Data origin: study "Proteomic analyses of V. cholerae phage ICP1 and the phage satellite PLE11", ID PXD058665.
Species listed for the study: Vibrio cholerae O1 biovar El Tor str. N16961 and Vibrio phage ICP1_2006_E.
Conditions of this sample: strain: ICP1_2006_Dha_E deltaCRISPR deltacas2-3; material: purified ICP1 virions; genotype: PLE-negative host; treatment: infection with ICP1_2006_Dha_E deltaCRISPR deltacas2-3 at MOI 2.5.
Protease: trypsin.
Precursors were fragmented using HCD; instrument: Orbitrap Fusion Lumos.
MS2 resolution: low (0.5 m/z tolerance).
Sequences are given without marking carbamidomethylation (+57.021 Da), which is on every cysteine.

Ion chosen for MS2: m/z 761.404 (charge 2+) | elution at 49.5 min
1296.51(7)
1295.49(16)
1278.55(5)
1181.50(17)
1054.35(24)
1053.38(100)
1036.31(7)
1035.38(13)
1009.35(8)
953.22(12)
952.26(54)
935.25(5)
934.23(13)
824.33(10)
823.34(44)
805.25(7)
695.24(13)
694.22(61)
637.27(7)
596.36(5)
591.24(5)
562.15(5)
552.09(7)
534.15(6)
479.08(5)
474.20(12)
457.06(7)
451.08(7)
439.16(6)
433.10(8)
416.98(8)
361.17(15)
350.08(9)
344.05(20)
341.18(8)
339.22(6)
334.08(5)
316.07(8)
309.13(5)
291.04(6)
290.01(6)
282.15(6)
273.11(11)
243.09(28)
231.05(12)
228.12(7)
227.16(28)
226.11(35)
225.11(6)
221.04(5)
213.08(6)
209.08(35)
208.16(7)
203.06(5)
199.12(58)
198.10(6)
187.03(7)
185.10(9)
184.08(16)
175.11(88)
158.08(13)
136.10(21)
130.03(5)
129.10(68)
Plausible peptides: {"LLNKTEQ[Deamidated]GYIADR": "98%"}
Elemental formula: C66H108N18O23
Theoretical neutral mass: 1520.7835 Da
Neutral mass: 1520.793 Da
Assignments:
1296.51(7) = y11 iso1
1295.49(16) = y11
1278.55(5) = y11-NH3
1181.50(17) = y10
1054.35(24) = y9 iso1
1053.38(100) = y9
1036.31(7) = ?
1035.38(13) = y9-H2O
1009.35(8) = ?
953.22(12) = y8 iso1
952.26(54) = y8
935.25(5) = ?
934.23(13) = y8-H2O
824.33(10) = y7 iso1
823.34(44) = y7
805.25(7) = y7-H2O
695.24(13) = y6 iso1
694.22(61) = y6
637.27(7) = y5
596.36(5) = ?
591.24(5) = y10++
562.15(5) = ?
552.09(7) = b5-H2O
534.15(6) = ?
479.08(5) = ?
474.20(12) = y4
457.06(7) = y4-NH3
451.08(7) = b4-H2O
439.16(6) = ?
433.10(8) = ?
416.98(8) = ?
361.17(15) = y3
350.08(9) = b6++
344.05(20) = y3-NH3
341.18(8) = b3
339.22(6) = ?
334.08(5) = ?
316.07(8) = ?
309.13(5) = ?
291.04(6) = ?
290.01(6) = y2
282.15(6) = ?
273.11(11) = y2-NH3
243.09(28) = ?
231.05(12) = ?
228.12(7) = ?
227.16(28) = ?
226.11(35) = ?
225.11(6) = ?
221.04(5) = ?
213.08(6) = ?
209.08(35) = b2-H2O
208.16(7) = ?
203.06(5) = ?
199.12(58) = a2
198.10(6) = ?
187.03(7) = ?
185.10(9) = ?
184.08(16) = ?
175.11(88) = y1
158.08(13) = y1-NH3
136.10(21) = imm. Y
130.03(5) = ?
129.10(68) = ?